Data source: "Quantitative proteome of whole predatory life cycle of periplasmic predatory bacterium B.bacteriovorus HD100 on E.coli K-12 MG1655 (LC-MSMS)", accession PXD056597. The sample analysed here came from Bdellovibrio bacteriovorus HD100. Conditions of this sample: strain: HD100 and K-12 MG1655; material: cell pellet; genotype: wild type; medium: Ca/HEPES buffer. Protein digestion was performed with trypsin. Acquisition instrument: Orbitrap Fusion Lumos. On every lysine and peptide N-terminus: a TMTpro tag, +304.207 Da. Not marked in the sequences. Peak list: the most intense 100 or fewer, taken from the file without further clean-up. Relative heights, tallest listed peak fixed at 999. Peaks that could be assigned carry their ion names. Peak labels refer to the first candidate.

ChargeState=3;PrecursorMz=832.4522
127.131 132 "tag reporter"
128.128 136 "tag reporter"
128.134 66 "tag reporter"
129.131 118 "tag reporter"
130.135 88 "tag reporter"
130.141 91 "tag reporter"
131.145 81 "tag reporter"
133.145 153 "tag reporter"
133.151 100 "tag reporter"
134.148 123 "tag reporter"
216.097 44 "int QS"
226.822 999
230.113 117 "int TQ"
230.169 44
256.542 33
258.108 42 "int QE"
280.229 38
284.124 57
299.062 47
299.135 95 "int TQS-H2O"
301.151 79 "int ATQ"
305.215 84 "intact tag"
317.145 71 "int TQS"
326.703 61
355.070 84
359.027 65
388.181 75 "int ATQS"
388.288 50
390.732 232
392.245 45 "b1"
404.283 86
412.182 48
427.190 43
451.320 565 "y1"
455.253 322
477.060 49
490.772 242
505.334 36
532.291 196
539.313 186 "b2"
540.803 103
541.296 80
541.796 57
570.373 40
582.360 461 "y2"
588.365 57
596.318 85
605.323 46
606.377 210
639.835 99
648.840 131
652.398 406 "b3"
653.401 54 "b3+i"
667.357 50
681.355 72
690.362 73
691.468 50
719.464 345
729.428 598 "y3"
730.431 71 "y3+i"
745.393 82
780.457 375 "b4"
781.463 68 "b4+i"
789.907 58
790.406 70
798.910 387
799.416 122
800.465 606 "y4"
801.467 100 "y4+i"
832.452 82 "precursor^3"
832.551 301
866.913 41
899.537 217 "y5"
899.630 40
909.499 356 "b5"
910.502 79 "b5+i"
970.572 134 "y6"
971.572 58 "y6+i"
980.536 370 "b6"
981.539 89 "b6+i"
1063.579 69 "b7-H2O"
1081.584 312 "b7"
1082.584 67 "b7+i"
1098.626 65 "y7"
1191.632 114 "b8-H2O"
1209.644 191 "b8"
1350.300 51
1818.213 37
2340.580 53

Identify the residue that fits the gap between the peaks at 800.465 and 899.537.
Peak-to-peak difference 99.072; matches valine (V), residue mass 99.068.

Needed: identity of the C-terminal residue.
Lysine, K.

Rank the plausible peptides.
{"SFIQEATQSTQAVAFMK": "near certain, 99%"}

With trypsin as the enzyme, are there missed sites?
No missed sites.

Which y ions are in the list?
y1, y2, y3, y4, y5, y6 and y7.

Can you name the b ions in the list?
b1, b2, b3, b4, b5, b6, b7 and b8.

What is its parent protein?
Two-component response regulator (Bd2402, Q6MKI8), residues 94 to 110.